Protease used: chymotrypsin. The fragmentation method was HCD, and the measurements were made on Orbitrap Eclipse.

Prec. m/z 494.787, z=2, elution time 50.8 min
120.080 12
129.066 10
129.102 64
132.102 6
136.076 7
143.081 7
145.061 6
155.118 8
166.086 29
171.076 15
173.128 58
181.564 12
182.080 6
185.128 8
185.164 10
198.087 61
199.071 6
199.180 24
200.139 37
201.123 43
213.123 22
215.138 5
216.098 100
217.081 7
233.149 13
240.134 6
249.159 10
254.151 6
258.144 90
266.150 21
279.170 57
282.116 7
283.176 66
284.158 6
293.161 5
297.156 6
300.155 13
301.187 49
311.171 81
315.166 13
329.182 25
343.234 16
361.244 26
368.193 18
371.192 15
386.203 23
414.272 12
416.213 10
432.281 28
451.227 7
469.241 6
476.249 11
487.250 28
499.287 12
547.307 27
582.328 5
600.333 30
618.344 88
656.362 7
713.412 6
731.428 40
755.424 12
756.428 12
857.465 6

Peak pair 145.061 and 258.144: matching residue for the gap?
The step is 113.083; leucine or isoleucine (L/I) has residue mass 113.084 and matches it.

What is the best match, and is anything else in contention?
SGLIADAKTL, 0.99

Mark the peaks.
b3 at 258.144; y6 at 618.344; AKT-H2O internal at 283.176; AKT internal at 301.187; y7 at 731.428; y6-H2O at 600.333; y4 at 432.281; y5 at 547.307; y3 at 361.244; ADAK internal at 386.203; y3-H2O at 343.234; IADA internal at 371.192; DAK internal at 315.166; IAD internal at 300.155; y2 at 233.149; b8 at 756.428; y4-H2O at 414.272; DAKT internal at 416.213; b2 at 145.061; y1 at 132.102; b9 at 857.465; b3-H2O at 240.134; y7-H2O at 713.412; y2-H2O at 215.138

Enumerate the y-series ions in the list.
y1, y2, y3, y4, y5, y6 and y7.

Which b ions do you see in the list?
b2, b3, b8 and b9.